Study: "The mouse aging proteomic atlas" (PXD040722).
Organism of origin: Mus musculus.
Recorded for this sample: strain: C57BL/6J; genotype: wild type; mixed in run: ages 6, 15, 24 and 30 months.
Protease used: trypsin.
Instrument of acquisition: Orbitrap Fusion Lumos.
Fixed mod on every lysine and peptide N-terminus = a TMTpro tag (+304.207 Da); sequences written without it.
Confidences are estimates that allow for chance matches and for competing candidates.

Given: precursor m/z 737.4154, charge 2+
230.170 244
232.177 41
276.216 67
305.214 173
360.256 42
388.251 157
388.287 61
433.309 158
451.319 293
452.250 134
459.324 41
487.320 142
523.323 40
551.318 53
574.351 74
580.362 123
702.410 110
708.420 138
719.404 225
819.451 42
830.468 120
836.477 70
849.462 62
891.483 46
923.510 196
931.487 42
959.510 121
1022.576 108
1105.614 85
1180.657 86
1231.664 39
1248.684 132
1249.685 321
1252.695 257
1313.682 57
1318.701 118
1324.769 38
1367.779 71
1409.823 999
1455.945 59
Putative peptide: M[Oxidation]VSQQEK
Certainty: confident, 99%
PTMs: oxidation on M1
Elemental formula: C50[13C]14H110N12[15N]4O20S
Precursor error: +0.6 ppm
Intensity explained: 39%
Bonds covered: 6 of 6
Protein: ATP-binding cassette sub-family D member 3 (Abcd3, P55096)
Location: 410-416
Species: Mus musculus
Observed mass: 1472.816 Da
Cleavage: one end was not made by the enzyme
Order taken from the database: none
Fragment ions:
  451.319 y1
  923.510 y5
  305.214 whole tag
  433.309 y1-18
  487.320 b2-64
  708.420 y3
  452.250 b1
  580.362 y2
  959.510 b6-64
  830.468 b5-64
  702.410 b4-64
  1022.576 y6
  574.351 b3-64
  836.477 y4
  551.318 b2
  819.451 y4-17
  523.323 a2